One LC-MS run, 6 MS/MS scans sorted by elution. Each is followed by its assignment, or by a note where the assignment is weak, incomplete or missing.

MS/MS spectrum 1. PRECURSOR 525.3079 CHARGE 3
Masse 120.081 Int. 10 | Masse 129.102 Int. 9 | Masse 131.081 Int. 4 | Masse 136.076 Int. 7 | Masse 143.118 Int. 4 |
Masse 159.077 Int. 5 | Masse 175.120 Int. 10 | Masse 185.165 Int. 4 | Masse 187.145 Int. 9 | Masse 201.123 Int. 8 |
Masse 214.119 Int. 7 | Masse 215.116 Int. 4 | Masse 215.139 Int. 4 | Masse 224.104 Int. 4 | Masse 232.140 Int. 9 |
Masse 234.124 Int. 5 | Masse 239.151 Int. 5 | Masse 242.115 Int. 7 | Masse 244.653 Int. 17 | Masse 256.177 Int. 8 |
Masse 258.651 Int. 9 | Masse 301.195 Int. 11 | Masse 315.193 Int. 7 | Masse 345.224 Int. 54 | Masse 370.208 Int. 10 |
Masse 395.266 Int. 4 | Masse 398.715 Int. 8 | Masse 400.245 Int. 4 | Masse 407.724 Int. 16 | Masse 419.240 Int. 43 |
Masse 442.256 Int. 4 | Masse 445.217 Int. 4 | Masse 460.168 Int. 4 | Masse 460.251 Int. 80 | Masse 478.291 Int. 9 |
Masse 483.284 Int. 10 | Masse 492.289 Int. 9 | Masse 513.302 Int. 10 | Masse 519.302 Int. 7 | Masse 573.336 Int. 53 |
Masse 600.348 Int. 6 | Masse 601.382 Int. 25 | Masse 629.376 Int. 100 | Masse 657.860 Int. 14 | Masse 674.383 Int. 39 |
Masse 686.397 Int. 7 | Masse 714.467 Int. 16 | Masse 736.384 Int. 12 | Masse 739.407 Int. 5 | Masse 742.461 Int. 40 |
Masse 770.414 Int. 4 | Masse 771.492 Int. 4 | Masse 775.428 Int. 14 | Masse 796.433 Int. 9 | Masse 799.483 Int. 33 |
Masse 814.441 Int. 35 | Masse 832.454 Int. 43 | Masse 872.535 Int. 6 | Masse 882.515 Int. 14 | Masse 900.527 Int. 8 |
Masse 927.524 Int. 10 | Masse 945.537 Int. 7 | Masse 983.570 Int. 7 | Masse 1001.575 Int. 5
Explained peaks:
b2-NH3++: 120.081
int GT-CO: 131.081
imm Y: 136.076
int GT: 159.077
y1: 175.120
int TL-CO: 187.145
y2-NH3: 215.116
int TL: 215.139
y2: 232.140
b2-NH3: 239.151
b2: 256.177
b4++: 258.651
b5++: 315.193
y3: 345.224
b7++: 400.245
y8-H2O++: 407.724
b3: 419.240
b8-NH3++: 442.256
y4: 460.251
b9-H2O++: 492.289
precursor-H2O+++: 519.302
y5: 573.336
a5: 601.382
b5: 629.376
y6: 674.383
a6: 714.467
b6: 742.461
a7: 771.492
y7: 775.428
b7: 799.483
y8-H2O: 814.441
y8: 832.454
a8: 872.535
b8-H2O: 882.515
b8: 900.527
y9-H2O: 927.524
y9: 945.537
b9-H2O: 983.570
b9: 1001.575
Proposed peptide: VRYPLLGTTLDLGR
Posterior probability: 0.99
Theoretical neutral mass: 1572.8988 Da

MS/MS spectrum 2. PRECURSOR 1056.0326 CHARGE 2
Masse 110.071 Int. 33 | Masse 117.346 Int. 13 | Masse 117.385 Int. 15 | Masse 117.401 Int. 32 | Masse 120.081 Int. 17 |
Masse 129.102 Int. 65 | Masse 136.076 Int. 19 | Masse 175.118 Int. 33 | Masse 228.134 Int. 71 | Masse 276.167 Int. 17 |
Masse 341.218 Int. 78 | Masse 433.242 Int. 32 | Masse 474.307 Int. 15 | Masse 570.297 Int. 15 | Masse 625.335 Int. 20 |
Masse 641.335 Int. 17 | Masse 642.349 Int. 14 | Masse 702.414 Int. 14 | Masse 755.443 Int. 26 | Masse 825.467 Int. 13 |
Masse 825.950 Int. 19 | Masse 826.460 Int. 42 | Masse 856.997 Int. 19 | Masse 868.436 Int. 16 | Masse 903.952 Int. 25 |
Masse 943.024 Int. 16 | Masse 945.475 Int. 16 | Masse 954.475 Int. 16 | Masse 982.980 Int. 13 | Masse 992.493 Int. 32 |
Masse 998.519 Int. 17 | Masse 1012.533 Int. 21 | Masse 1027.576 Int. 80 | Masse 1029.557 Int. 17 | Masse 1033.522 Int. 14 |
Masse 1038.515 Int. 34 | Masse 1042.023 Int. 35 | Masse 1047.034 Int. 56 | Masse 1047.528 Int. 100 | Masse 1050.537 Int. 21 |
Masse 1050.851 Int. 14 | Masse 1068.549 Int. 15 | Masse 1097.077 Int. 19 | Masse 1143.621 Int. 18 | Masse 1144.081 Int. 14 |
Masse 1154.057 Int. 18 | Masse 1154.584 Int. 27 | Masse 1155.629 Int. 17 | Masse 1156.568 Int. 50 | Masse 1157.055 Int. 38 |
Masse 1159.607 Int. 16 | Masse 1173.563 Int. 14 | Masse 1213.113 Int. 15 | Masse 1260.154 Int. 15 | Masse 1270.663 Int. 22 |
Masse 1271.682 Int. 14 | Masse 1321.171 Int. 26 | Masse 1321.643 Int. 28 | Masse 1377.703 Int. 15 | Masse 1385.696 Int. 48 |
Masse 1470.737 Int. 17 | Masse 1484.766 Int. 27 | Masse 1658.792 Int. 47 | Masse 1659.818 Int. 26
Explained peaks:
imm H: 110.071
y1-H2O: 129.102
y5: 433.242
y6: 570.297
y7: 641.335
y9: 825.467
y17++: 825.950
b17++: 868.436
b18++: 903.952
b19-H2O++: 945.475
b19++: 954.475
b20++: 982.980
y20++: 998.519
precursor-H2O++: 1047.034
precursor-NH3++: 1047.528
y12-H2O: 1050.537
y12: 1068.549
b14: 1470.737
Proposed peptide: DMVDLAIREGADAIAHGATGK
Posterior probability: 0.99
Theoretical neutral mass: 2110.0477 Da

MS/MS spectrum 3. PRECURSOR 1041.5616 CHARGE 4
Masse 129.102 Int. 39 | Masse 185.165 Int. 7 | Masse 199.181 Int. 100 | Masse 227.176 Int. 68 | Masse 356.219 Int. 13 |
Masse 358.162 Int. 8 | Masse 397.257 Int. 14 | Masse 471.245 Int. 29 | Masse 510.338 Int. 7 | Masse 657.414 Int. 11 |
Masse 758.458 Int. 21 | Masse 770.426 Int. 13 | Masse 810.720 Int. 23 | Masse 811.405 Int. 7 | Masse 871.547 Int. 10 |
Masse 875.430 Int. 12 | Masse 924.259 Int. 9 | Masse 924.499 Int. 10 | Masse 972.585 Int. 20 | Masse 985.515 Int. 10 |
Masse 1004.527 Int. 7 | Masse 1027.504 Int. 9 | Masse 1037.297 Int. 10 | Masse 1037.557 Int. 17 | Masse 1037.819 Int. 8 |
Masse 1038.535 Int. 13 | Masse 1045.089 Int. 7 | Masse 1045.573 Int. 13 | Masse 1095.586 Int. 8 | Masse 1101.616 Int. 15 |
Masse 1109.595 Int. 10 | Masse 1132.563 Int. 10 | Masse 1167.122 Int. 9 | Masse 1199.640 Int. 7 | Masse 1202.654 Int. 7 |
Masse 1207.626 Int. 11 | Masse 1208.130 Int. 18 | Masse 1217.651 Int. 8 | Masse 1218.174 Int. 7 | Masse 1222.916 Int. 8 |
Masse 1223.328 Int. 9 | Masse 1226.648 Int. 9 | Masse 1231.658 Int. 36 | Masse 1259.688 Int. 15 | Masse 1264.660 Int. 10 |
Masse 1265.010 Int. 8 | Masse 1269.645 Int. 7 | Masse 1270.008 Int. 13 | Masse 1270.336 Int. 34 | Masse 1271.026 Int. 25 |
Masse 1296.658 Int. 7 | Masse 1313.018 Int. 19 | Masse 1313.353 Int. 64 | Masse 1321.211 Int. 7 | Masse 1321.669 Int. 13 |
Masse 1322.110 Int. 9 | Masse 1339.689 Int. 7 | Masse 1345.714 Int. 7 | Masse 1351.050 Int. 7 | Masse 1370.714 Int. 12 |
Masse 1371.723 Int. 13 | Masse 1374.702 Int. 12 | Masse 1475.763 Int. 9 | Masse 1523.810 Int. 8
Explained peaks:
y1-H2O: 129.102
a2: 199.181
b2: 227.176
b3: 356.219
int LED: 358.162
y3: 397.257
b4: 471.245
y4: 510.338
y5: 657.414
y6: 758.458
y7: 871.547
y8: 972.585
precursor-NH3++++: 1037.297
y9: 1101.616
y10: 1202.654
y22++: 1207.626
y22++ iso1: 1208.130
y34+++: 1231.658
y11: 1259.688
y35+++: 1270.008
y35+++ iso1: 1270.336
y36+++: 1313.018
y36+++ iso1: 1313.353
y24++: 1321.211
b37+++: 1339.689
y12: 1374.702
y13: 1475.763
Proposed peptide: LLEDPLAESLLRGDVKPGDKIEAVETDGTETLTFLHIK
Posterior probability: 0.90
Theoretical neutral mass: 4162.2049 Da

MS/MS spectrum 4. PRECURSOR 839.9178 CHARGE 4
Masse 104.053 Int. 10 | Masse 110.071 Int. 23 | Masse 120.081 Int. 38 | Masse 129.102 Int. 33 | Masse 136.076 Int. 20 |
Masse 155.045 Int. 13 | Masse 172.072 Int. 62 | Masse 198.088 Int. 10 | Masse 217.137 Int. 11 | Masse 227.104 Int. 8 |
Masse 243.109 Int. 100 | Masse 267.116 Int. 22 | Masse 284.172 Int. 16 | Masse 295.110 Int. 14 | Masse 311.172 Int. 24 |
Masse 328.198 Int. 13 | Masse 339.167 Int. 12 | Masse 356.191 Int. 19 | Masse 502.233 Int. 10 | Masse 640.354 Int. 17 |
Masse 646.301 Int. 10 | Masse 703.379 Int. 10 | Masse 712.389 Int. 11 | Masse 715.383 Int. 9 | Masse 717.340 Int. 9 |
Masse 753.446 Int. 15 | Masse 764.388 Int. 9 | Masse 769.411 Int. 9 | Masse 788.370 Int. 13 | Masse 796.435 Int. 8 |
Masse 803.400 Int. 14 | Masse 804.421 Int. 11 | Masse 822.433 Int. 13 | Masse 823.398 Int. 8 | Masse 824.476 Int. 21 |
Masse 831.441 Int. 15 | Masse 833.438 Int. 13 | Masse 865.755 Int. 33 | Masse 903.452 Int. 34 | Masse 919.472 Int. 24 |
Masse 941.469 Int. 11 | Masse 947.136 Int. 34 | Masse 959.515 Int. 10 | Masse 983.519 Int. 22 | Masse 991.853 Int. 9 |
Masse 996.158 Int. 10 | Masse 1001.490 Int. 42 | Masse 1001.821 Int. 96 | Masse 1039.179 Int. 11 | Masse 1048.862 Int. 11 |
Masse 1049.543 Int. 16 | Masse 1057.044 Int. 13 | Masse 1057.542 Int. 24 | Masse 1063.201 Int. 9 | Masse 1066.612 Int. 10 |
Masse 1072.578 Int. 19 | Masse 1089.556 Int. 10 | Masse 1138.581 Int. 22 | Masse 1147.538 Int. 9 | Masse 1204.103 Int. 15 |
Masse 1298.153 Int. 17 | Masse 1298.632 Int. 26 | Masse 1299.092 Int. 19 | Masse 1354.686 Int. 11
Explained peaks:
imm M: 104.053
y6: 646.301
y14++: 715.383
y7: 717.340
y8: 788.370
b8: 803.400
Proposed peptide: LSDACIVTSDNPRSEEPLSIISQIAAGMPEGR
Posterior probability: 0.60

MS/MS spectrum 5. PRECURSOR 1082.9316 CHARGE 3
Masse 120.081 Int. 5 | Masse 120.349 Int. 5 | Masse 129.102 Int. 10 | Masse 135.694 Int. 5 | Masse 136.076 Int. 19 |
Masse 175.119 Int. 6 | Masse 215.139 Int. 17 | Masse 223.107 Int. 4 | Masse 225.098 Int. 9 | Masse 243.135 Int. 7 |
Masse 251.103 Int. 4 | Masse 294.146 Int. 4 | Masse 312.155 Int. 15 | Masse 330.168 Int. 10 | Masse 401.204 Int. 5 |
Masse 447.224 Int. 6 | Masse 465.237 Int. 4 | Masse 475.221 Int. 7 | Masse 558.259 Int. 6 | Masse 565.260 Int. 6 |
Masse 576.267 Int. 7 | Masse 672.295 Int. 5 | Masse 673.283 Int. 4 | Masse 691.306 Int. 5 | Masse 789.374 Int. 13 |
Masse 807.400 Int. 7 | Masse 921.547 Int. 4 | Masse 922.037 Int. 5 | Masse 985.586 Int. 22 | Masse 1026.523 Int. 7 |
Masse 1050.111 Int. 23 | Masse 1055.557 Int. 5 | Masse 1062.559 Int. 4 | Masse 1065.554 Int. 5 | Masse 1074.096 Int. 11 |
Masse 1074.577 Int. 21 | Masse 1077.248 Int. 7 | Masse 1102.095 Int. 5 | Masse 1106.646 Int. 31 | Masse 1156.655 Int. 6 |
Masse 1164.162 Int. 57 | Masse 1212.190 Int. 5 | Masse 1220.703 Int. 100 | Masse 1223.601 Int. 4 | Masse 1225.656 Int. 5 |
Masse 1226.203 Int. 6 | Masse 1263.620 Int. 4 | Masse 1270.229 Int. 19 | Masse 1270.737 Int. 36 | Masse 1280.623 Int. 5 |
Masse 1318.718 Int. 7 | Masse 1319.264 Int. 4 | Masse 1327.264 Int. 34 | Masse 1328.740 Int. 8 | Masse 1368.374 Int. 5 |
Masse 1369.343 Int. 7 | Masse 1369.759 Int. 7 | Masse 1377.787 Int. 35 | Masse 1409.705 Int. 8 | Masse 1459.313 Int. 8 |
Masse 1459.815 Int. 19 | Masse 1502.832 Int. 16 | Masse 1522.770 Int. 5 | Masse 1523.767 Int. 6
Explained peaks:
imm F: 120.081
y1-H2O: 129.102
imm Y: 136.076
a2: 215.139
int SY-CO: 223.107
b2: 243.135
int SY: 251.103
b3-H2O: 312.155
b3: 330.168
int LSYT: 465.237
b4-H2O: 475.221
b5-H2O: 576.267
b7-H2O: 789.374
b7: 807.400
y16++: 921.547
y18++: 985.586
y19++: 1050.111
precursor-NH3+++: 1077.248
y20++: 1106.646
y21++: 1164.162
y22-NH3++: 1212.190
y22++: 1220.703
y23++: 1270.229
y23++ iso1: 1270.737
y24++: 1327.264
y25++: 1377.787
y26++: 1459.313
y26++ iso1: 1459.815
y27++: 1502.832
Proposed peptide: ELSYTNVLDIEGAAELITQFRRPTVGILK
Posterior probability: 0.90
Theoretical neutral mass: 3245.7660 Da

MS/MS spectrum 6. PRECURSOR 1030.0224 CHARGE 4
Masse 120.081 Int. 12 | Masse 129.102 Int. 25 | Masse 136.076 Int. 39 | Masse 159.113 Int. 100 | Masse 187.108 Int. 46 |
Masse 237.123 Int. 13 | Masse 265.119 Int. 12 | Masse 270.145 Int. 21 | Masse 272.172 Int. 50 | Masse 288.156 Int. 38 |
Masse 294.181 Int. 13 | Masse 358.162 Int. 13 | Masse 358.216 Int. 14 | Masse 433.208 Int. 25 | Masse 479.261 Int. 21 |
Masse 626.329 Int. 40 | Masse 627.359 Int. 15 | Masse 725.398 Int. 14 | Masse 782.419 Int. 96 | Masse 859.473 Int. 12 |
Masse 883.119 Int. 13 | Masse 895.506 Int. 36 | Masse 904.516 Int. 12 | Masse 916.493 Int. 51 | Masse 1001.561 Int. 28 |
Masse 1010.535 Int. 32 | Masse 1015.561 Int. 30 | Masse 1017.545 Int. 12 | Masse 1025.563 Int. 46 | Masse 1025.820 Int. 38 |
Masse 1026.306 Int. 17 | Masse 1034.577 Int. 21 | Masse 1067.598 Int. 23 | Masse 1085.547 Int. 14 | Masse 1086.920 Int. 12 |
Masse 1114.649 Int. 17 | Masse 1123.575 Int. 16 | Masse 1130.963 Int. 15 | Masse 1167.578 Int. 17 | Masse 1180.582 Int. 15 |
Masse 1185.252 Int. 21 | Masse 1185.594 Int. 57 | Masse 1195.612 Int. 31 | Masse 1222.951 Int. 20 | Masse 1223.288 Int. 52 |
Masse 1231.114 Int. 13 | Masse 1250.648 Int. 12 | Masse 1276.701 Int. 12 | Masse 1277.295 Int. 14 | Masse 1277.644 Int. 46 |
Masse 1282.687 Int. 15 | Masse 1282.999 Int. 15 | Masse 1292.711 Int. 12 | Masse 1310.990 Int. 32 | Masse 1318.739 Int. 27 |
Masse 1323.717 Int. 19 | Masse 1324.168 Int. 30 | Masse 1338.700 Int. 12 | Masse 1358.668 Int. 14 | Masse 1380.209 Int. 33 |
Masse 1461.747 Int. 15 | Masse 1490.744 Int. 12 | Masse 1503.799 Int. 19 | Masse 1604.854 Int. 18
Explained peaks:
imm F: 120.081
y1-H2O: 129.102
imm Y: 136.076
a2: 159.113
b2: 187.108
int TY-CO: 237.123
int TY: 265.119
b3-H2O: 270.145
b3: 288.156
y2: 294.181
b4-H2O: 433.208
y5: 479.261
y6: 626.329
y7: 725.398
y8: 782.419
y9: 895.506
y10: 1010.535
y29+++: 1085.547
y21++: 1167.578
y32+++: 1185.252
y32+++ iso1: 1185.594
y12: 1195.612
y33+++: 1222.951
y33+++ iso1: 1223.288
y34+++: 1277.295
y35+++: 1310.990
y13: 1358.668
b24++: 1380.209
Proposed peptide: SVTYIDAIHDAQKDLLTEDRDVFLYGQDIGVFGGAFK
Posterior probability: 0.90
Theoretical neutral mass: 4116.0480 Da

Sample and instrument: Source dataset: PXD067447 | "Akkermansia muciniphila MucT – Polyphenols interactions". The biological source of the sample is Akkermansia muciniphila ATCC BAA-835. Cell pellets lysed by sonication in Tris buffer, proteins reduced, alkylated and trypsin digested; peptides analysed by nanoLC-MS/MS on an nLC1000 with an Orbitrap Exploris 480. The sample: strain: MucT (ATCC BAA-835); material: cells; medium: basal medium; treatment: vehicle control; time: 12 h. The proteins underwent trypsin digestion. Note that the data were acquired on Orbitrap Exploris 480 with HCD fragmentation.